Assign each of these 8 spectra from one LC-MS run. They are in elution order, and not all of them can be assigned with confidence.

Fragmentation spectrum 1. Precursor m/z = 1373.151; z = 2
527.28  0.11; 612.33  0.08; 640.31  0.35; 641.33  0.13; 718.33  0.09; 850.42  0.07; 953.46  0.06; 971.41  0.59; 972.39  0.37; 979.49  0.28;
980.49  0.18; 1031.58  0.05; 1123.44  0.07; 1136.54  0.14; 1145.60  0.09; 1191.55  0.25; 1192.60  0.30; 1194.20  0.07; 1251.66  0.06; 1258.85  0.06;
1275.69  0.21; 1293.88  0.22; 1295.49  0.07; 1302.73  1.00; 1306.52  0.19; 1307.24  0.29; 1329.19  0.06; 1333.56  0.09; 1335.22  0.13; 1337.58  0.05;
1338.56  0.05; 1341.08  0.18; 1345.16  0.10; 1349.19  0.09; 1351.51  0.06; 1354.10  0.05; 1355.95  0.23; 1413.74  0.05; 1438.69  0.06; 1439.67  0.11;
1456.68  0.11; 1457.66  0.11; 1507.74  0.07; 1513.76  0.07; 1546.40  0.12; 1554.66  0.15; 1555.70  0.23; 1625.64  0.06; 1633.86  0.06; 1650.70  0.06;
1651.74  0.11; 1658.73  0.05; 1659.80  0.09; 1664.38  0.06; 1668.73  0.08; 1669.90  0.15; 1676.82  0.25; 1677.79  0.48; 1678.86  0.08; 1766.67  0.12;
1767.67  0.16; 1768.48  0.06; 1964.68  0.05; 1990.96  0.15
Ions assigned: y10+ = 971.41 | y10+ 13C = 972.39 | b4+ = 640.31 | b7+ = 979.49 | b15-H3PO4+ = 1676.82 | b9+ = 1191.55 | b7+ 13C = 980.49 | y16+ = 1554.66 | y23-H2O++ = 1136.54 | b4+ 13C = 641.33 | y18+ = 1766.67 | y16-H3PO4+ 13C = 1457.66 | b3+ = 527.28 | y16-H3PO4+ = 1456.68 | y7+ = 718.33 | y23++ = 1145.60 | a4+ = 612.33 | y18-H3PO4+ = 1668.73 | y24++ = 1194.20 | b6+ = 850.42 | y10-H2O+ = 953.46
Candidates, best first: {"[+229.1629]-EPALPLEPDSGGNTS[+79.9663]PGVTANGEAR": 0.80, "[+229.1629]-EPALPLEPDSGGNT[+79.9663]SPGVTANGEAR": 0.05, "none of these": 0.15}
The peaks do not settle the modification site.
Species: Homo sapiens

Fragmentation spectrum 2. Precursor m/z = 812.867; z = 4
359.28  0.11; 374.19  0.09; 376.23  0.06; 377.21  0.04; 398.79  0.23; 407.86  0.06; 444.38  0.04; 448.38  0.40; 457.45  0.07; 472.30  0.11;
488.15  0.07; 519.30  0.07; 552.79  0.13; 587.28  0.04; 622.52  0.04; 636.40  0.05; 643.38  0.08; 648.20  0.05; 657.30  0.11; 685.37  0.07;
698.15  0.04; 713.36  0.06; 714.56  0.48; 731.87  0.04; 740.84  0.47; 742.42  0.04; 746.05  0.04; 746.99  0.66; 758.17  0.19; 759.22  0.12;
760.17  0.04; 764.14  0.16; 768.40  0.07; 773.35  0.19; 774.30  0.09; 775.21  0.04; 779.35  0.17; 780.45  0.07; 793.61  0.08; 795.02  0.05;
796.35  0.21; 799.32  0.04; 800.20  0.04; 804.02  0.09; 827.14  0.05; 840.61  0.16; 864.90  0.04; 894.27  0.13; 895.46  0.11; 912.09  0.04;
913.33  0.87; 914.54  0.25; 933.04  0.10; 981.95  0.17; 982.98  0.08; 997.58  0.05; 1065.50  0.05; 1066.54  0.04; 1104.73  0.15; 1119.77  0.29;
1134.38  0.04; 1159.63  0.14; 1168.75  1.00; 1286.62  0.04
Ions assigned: y20++ = 1168.75 | b6+ = 913.33 | y13-H3PO4++ = 740.84 | y20-H3PO4++ or y19++ = 1119.77 | b5-H2O+ = 796.35 | y6+ = 779.35 | y17++ = 981.95 | y14++ = 840.61 | y9+ = 1104.73 | y20-H2O++ = 1159.63 | y9++ = 552.79 | y7+ = 894.27 | b1+ = 359.28 | b15++ or y17-H3PO4++ = 933.04 | y4+ = 519.30 | b2+ = 488.15 | y6+ 13C = 780.45 | b4+ = 713.36 | y10++ = 636.40 | y5+ = 648.20 | y10-H3PO4++ = 587.28
Candidates, best first: {"[+229.1629]-EEPQTVPEM[+15.9949]PGETPPLS[+79.9663]PIDMESQER": 0.90, "[+229.1629]-EEPQTVPEM[+15.9949]PGET[+79.9663]PPLSPIDMESQER": 0.05}
The peaks do not settle the modification site.
Backbone bonds with an ion: 12 of 25; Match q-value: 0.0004; Species: Homo sapiens; Order taken from the database: P3-Q4, T5-V6, P7-M9, P10-E12, T13-L16, P18-I19, S23-R26

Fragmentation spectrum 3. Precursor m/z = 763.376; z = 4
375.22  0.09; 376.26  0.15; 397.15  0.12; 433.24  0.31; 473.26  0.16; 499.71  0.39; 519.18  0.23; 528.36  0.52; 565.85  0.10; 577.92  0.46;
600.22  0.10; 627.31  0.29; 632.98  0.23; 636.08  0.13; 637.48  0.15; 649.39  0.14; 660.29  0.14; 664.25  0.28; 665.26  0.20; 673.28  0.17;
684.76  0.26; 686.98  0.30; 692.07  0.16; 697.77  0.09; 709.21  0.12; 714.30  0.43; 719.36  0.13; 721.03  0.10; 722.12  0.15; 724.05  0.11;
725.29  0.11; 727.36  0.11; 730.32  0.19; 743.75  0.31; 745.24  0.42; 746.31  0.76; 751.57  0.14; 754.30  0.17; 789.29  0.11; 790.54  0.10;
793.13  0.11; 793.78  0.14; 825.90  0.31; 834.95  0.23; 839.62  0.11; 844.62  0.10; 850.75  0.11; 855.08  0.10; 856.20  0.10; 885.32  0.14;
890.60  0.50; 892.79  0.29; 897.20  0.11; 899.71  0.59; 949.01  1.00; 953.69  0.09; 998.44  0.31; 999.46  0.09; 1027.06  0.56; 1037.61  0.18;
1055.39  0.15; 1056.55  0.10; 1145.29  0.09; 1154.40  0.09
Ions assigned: y14++ = 949.01 | y13++ = 899.71 | y16++ = 1027.06 | b8+ or y15++ = 998.44 | y10++ = 686.98 | b3+ = 519.18 | y12++ = 834.95 | b5+ = 673.28 | b12++ = 692.07 | a2+ = 376.26 | b9+ = 1055.39 | b7+ = 885.32 | b15-H3PO4++ = 839.62 | y7+ = 789.29 | b9+ 13C = 1056.55 | y3+ = 375.22 | b10+ = 1154.40
Candidates, best first: {"[+229.1629]-SSDPGPDIGVVEES[+79.9663]PEK[+229.1629]GDEISLR": 0.99}
Backbone bonds with an ion: 11 of 23; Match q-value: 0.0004; Species: Homo sapiens; Order taken from the database: S1-D3, P4-G5, P6-D7, E13-S14, P15-K17, G18-I21, S22-R24

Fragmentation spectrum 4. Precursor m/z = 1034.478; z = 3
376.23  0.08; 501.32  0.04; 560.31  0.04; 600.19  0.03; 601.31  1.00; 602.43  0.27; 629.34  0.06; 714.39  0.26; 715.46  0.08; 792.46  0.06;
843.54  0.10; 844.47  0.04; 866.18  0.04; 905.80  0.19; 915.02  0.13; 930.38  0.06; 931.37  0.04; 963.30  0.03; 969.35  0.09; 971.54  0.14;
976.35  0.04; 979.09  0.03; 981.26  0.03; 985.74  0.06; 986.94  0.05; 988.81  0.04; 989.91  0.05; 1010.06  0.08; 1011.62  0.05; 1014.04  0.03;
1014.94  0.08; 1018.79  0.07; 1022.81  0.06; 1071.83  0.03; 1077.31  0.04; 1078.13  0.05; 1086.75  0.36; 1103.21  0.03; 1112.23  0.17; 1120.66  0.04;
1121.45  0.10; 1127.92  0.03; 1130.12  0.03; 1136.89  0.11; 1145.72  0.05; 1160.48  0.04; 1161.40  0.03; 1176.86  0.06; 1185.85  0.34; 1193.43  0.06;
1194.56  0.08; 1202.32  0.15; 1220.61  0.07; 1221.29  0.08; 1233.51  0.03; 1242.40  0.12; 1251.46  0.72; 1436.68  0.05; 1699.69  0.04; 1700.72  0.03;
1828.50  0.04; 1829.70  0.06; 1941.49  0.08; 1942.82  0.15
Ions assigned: y3+ = 601.31 | b19++ = 1251.46 | b16++ = 1086.75 | b18-H2O++ = 1185.85 | y3+ 13C = 602.43 | y4+ = 714.39 | b13-H2O++ = 905.80 | b19-H3PO4++ = 1202.32 | b14++ = 971.54 | b13++ = 915.02 | b19-H2O++ or b19-NH3++ = 1242.40 | b8+ = 1121.45 | y5+ = 843.54 | y4+ 13C = 715.46 | b18++ = 1194.56 | y1+ = 376.23 | b4+ = 629.34 | b5+ = 792.46 | y6+ = 930.38 | b18-H3PO4++ = 1145.72 | y6+ 13C = 931.37 | b3+ = 501.32 | b13+ = 1828.50 | y8+ = 1160.48 | y5+ 13C = 844.47 | b12+ = 1699.69 | y8+ 13C = 1161.40 | b17++ = 1130.12 | b12+ 13C = 1700.72
Candidates, best first: {"[+229.1629]-TAVQYIESS[+79.9663]DS[+79.9663]EEIETSELPQK[+229.1629]": 0.50, "[+229.1629]-TAVQYIES[+79.9663]S[+79.9663]DSEEIETSELPQK[+229.1629]": 0.25, "[+229.1629]-TAVQYIES[+79.9663]SDS[+79.9663]EEIETSELPQK[+229.1629]": 0.20}
The peaks do not settle the modification site.
Species: Homo sapiens

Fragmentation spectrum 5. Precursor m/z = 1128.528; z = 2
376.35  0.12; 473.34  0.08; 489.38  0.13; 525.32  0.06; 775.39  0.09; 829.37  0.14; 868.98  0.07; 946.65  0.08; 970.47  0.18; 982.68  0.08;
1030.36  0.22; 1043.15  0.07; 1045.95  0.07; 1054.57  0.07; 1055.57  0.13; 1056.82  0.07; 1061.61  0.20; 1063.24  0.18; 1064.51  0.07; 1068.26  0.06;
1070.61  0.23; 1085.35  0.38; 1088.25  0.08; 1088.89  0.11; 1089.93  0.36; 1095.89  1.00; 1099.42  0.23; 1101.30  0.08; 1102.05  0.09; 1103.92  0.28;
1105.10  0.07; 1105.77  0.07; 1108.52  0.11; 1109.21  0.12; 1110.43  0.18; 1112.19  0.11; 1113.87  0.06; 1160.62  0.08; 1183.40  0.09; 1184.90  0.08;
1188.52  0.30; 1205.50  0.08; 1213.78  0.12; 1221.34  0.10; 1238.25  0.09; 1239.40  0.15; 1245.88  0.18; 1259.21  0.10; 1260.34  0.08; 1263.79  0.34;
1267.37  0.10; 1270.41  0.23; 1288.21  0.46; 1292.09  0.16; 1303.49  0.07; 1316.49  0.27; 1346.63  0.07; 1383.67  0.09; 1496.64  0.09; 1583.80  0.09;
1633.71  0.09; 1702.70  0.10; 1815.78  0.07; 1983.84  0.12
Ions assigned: b8-H3PO4+ = 1085.35 | y11+ = 1188.52 | b7-H3PO4+ = 970.47 | y10-H2O+ = 1055.57 | b17-H3PO4+ = 1983.84 | y16-H3PO4+ = 1702.70 | b8+ = 1183.40 | y7+ = 775.39 | y15+ = 1633.71 | b12-H3PO4+ = 1496.64 | b13-H3PO4+ = 1583.80 | b11-H3PO4+ = 1383.67 | y12+ = 1303.49 | y17-H3PO4+ = 1815.78 | b7+ = 1068.26 | b3-H3PO4+ = 525.32
Candidates, best first: {"[+229.1629]-LLS[+79.9663]SNEDDANILSSPTDR": 0.90, "[+229.1629]-LLSS[+79.9663]NEDDANILSSPTDR": 0.05}
The peaks do not settle the modification site.
Backbone bonds with an ion: 5 of 17; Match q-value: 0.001; Species: Homo sapiens; Order taken from the database: L1-S3, S4-E6, A9-I11, L12-R18

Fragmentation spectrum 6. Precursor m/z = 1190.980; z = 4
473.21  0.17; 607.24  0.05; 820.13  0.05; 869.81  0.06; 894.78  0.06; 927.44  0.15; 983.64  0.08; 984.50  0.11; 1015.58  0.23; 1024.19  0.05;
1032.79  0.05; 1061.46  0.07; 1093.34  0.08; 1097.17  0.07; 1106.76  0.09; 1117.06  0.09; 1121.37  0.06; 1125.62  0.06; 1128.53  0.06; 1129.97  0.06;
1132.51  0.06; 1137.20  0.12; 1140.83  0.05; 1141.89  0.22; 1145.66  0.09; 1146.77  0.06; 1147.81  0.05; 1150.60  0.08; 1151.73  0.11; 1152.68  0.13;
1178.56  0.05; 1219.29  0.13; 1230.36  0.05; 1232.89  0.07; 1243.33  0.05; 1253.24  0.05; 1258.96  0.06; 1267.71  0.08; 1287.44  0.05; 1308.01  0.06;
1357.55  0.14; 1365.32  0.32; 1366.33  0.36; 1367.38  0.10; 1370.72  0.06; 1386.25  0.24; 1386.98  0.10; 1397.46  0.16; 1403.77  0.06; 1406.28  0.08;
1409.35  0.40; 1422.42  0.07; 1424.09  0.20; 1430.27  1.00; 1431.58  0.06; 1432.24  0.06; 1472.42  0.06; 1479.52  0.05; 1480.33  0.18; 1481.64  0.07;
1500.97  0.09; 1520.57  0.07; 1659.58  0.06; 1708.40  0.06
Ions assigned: y22++ = 1366.33 | y24++ = 1480.33 | y4+ = 473.21 | b24-H2O++ = 1406.28 | y18-H3PO4++ = 1097.17 | y25-H2O++ = 1520.57 | y20++ = 1253.24 | b8+ = 1230.36 | b9+ = 1287.44 | b19++ = 1178.56
Candidates, best first: {"[+229.1629]-FSEMM[+15.9949]NNMGGDEDVDLPEVDGADDDSQDS[+79.9663]DDEK[+229.1629]MPDLE": 0.30, "[+229.1629]-FSEM[+15.9949]MNNMGGDEDVDLPEVDGADDDSQDS[+79.9663]DDEK[+229.1629]MPDLE": 0.30, "[+229.1629]-FSEM[+15.9949]MNNMGGDEDVDLPEVDGADDDS[+79.9663]QDSDDEK[+229.1629]MPDLE": 0.20, "[+229.1629]-FSEMMNNM[+15.9949]GGDEDVDLPEVDGADDDSQDS[+79.9663]DDEK[+229.1629]MPDLE": 0.10}
The peaks do not settle the modification site.
Species: Homo sapiens

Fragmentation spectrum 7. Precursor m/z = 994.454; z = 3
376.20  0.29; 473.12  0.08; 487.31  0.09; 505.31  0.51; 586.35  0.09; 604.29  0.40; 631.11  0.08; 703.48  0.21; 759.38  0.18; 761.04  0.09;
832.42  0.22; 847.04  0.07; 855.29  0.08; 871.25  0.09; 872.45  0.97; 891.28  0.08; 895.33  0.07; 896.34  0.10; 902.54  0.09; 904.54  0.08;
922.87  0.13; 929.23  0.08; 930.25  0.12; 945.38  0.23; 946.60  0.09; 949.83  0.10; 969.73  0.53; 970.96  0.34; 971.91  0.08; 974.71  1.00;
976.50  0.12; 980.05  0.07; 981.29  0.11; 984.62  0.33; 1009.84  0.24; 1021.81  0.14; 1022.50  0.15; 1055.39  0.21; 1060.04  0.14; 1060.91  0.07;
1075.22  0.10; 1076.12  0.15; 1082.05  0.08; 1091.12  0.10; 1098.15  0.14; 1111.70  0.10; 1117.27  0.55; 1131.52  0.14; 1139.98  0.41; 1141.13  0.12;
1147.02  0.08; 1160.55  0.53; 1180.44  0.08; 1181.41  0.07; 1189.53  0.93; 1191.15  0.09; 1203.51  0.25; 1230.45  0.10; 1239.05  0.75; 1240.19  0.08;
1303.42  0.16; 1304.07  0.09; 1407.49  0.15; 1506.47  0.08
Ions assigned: b6+ = 872.45 | b18++ = 1189.53 | b19++ = 1239.05 | b7+ = 969.73 | y2+ = 505.31 | b17++ = 1139.98 | y3+ = 604.29 | y1+ = 376.20 | b15++ = 1009.84 | y5+ = 832.42 | y15++ = 1055.39 | y4+ = 703.48 | b5+ = 759.38 | b17-H3PO4++ = 1091.12 | y18++ = 1191.15 | y3-H2O+ = 586.35 | b2+ or y2-H2O+ = 487.31 | b18-H2O++ = 1180.44 | b14-H3PO4++ = 904.54 | b6-NH3+ = 855.29
Candidates, best first: {"[+229.1629]-EQNSALPTS[+79.9663]S[+79.9663]QDEELMEVVEK[+229.1629]": 0.55, "[+229.1629]-EQNSALPT[+79.9663]SS[+79.9663]QDEELMEVVEK[+229.1629]": 0.25, "[+229.1629]-EQNSALPT[+79.9663]S[+79.9663]SQDEELMEVVEK[+229.1629]": 0.20}
The peaks do not settle the modification site.
Species: Homo sapiens

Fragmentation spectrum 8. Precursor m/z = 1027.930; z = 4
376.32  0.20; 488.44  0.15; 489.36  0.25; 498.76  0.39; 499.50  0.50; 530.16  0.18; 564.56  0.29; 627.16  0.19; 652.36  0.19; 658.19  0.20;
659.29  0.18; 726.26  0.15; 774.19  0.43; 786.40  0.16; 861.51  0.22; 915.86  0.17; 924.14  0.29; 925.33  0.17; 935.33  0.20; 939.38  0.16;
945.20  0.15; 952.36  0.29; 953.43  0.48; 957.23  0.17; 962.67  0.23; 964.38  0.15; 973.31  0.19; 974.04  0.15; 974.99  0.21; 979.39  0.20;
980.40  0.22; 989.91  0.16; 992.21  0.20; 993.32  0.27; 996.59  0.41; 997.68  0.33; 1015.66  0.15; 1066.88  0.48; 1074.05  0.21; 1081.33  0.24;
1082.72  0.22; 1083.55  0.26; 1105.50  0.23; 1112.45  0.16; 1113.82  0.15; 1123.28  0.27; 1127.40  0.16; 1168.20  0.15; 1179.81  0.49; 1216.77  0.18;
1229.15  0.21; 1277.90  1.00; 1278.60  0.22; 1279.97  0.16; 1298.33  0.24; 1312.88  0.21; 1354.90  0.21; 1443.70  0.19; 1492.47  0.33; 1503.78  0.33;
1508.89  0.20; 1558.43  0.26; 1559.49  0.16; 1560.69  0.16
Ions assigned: b5+ = 774.19 | y9+ = 996.59 | y9++ = 498.76 | y9+ 13C = 997.68 | y10++ = 564.56 | b8+ = 1105.50 | y18++ = 1082.72 | b6+ = 861.51 | y6+ = 658.19 | b4+ = 627.16 | y15++ = 915.86 | y10+ = 1127.40 | y7+ = 786.40
Candidates, best first: {"[+229.1629]-DNPAFSMLNDS[+79.9663]DDDVIYGS[+79.9663]DYEEMPLQNGQAIR": 0.40, "[+229.1629]-DNPAFSMLNDS[+79.9663]DDDVIYGSDY[+79.9663]EEMPLQNGQAIR": 0.15, "[+229.1629]-DNPAFSMLNDSDDDVIYGS[+79.9663]DY[+79.9663]EEMPLQNGQAIR": 0.10, "[+229.1629]-DNPAFSMLNDS[+79.9663]DDDVIY[+79.9663]GSDYEEMPLQNGQAIR": 0.05, "none of these": 0.30}
The peaks do not settle the modification site.

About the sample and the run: The sample comes from Homo sapiens. Conditions of this sample: strain: HEK293T; material: cells; extract: phosphopeptide enrichment (Fe-NTA); fraction: 3. The peptides come from proteins digested with trypsin. Recorded with CID fragmentation (instrument: Orbitrap Fusion Lumos). Expect fragment mass errors of up to 0.5 m/z.